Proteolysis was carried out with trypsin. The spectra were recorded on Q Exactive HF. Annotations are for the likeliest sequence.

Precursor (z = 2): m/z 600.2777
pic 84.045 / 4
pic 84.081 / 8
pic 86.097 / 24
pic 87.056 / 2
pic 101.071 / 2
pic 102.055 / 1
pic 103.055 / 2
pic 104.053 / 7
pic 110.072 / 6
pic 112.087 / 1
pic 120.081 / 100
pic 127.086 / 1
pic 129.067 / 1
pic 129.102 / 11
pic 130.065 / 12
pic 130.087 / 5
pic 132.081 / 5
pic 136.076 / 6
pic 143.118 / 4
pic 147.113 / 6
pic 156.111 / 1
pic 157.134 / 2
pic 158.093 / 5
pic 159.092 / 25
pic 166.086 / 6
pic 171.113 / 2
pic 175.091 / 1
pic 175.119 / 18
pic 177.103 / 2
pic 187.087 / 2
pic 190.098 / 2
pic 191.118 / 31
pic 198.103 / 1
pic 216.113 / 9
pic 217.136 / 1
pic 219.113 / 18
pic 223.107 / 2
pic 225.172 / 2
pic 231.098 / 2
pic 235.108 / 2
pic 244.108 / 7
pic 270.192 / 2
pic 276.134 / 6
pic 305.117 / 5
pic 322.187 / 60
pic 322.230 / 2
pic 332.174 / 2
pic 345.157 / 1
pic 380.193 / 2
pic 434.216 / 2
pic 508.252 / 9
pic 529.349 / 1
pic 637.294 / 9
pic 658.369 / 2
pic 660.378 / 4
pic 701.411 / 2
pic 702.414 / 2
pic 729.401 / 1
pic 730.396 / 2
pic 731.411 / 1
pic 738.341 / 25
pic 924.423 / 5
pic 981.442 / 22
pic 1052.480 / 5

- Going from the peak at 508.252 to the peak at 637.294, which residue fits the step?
  A gap of 129.042 fits glutamate (E), residue mass 129.043.

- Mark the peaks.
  [(175.119, "y1"), (322.187, "y2"), (508.252, "y4"), (637.294, "y5"), (738.341, "y6"), (924.423, "y7"), (981.442, "y8"), (1052.480, "y9"), (219.113, "b2"), (276.134, "b3"), (158.093, "y1-NH3"), (191.118, "a2"), (101.071, "internal AG-CO"), (129.067, "internal AG"), (216.113, "internal GW-CO"), (231.098, "internal TE"), (244.108, "internal GW"), (345.157, "internal GWT"), (84.045, "imm E-H2O"), (102.055, "imm E"), (112.087, "imm R-NH3"), (120.081, "imm F"), (159.092, "imm W")]

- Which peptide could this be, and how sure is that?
  #1 FAGWTEADFR | 0.99

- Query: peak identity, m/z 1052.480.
  m/z 1052.480: y9, the last 9 residues (AGWTEADFR), charge 1+.